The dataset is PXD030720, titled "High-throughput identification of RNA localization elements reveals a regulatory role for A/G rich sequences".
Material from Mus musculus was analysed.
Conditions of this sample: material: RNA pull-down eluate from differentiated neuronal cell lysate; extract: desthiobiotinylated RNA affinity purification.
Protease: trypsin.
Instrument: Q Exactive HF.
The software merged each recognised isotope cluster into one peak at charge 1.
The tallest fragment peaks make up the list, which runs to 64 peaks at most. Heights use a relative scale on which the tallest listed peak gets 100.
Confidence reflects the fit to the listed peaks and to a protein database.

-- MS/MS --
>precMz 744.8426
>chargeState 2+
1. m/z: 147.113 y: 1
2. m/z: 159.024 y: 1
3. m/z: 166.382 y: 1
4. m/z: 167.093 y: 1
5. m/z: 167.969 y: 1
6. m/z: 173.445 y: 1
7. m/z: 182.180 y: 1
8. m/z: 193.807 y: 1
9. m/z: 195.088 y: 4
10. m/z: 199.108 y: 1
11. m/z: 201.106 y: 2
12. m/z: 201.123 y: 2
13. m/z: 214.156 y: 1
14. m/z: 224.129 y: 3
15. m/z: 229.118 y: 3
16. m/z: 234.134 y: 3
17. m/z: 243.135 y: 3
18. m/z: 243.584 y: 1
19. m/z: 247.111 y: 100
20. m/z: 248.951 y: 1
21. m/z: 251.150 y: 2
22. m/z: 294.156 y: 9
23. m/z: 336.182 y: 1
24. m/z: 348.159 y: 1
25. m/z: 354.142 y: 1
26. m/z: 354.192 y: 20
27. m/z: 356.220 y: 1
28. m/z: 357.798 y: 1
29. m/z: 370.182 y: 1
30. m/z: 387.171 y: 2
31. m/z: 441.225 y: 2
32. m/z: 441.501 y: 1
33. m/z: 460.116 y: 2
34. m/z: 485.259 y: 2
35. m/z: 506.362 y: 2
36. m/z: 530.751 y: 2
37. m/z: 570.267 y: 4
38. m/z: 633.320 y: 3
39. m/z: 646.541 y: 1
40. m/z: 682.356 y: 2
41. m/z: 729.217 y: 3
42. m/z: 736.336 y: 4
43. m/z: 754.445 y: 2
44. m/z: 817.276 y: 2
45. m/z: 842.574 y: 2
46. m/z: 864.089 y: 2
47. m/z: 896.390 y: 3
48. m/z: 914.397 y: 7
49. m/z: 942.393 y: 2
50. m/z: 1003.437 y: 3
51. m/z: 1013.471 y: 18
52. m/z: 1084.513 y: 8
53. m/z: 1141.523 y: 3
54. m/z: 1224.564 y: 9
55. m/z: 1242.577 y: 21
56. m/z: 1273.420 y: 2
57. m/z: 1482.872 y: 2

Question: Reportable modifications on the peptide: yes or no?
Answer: No.

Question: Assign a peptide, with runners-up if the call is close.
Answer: GHVFEESQVAGTPM, probability 99%

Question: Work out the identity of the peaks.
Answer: 247.111 [y2], 1242.577 [b12], 1013.471 [b9], 1224.564 [b12-H2O], 294.156 [b3], 1084.513 [b10], 914.397 [b8], 195.088 [b2], 736.336 [prec-NH3^2], 570.267 [b5], 896.390 [b8-H2O], 1141.523 [b11], 441.225 [b4], 387.171 [y4-H2O], 348.159 [y3], 199.108 [int. TP], 167.093 [a2]